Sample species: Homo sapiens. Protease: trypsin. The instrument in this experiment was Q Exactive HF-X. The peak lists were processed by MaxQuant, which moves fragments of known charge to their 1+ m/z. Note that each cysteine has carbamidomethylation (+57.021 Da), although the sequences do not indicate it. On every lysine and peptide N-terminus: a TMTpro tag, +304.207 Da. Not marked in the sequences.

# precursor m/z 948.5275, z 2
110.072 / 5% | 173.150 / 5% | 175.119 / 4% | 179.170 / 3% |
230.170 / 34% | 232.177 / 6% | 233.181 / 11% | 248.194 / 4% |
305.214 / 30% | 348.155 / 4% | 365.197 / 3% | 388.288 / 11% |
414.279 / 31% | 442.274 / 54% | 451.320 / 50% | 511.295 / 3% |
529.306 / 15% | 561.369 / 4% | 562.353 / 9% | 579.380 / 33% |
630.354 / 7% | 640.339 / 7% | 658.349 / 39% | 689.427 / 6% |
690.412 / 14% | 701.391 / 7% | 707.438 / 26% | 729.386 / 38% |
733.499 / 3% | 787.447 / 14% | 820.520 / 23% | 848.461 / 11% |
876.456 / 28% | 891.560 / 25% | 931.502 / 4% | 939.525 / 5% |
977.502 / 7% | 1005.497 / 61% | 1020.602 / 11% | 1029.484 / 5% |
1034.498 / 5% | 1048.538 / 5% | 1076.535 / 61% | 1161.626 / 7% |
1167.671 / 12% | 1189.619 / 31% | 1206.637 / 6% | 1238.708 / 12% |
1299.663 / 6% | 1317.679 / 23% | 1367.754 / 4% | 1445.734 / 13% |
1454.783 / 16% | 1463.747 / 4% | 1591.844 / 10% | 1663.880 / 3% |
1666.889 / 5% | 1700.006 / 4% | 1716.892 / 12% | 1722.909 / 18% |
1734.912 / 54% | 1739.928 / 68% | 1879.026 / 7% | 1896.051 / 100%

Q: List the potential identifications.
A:
1) HSEAFEALQQK 0.99

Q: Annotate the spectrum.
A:
imm(H) 110.072
intact tag 305.214
internal EAF 348.155
a1 414.279
b1 442.274
y1 451.320
b2-H2O 511.295
b2 529.306
y2-H2O 561.369
y2-NH3 562.353
y2 579.380
a3 630.354
b3-H2O 640.339
b3 658.349
y3-H2O 689.427
y3-NH3 690.412
a4 701.391
y3 707.438
b4 729.386
y4 820.520
a5 848.461
b5 876.456
y5 891.560
precursor-H2O++ 939.525
a6 977.502
b6 1005.497
y6 1020.602
a7 1048.538
b7 1076.535
a8 1161.626
y7 1167.671
b8 1189.619
y8 1238.708
b9-H2O 1299.663
b9 1317.679
y9 1367.754
b10 1445.734
y10 1454.783
precursor 1896.051

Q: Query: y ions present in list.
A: y1, y2, y3, y4, y5, y6, y7, y8, y9 and y10.

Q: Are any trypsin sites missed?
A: Count: 0.

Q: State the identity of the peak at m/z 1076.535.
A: m/z 1076.535 = b7; the first 7 residues (HSEAFEA), charge 1+.

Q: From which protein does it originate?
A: Cytoskeleton-associated protein 4 (CKAP4, Q07065), residues 395 to 405.